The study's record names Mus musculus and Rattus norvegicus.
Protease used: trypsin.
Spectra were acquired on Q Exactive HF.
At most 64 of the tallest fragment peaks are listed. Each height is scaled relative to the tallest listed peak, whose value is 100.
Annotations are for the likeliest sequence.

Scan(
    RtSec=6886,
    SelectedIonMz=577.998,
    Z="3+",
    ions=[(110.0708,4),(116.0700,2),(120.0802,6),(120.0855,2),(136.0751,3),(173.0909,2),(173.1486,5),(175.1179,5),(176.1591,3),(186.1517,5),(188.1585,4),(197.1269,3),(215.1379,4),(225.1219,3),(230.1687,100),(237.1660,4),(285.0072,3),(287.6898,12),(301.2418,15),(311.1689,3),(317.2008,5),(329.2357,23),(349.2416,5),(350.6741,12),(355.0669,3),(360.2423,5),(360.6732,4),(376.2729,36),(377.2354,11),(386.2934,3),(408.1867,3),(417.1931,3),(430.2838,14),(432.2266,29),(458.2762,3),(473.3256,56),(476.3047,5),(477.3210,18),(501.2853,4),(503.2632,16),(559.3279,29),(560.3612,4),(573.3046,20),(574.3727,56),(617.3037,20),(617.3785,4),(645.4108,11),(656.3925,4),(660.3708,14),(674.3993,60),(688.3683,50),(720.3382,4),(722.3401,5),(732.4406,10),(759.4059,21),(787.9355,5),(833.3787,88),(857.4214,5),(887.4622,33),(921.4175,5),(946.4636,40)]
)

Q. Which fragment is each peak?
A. 376.2729 is y1 +K(+229.16); 477.3210 is y2 +T; 574.3727 is y3 +P; 287.6898 is y3²⁺; 645.4108 is y4 +A; 732.4406 is y5 +S; 329.2357 is b1 +(+229.16)-V; 430.2838 is b2 +T; 559.3279 is b3 +E; 688.3683 is b4 +E; 759.4059 is b5 +A; 887.4622 is b6 +Q; 301.2418 is a1; 660.3708 is a4; 230.1687 is intact tag

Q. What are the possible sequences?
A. {"(+229.16)-VTEEAQISAPTK(+229.16)": "99%"}

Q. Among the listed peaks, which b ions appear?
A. b1, b2, b3, b4, b5 and b6.

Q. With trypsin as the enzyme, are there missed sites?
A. None.

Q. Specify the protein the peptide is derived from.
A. Collagen alpha-1(XI) chain (Col11a1, Q61245, Mus musculus), residues 75 to 86; it is shared, with other genes numbering 1.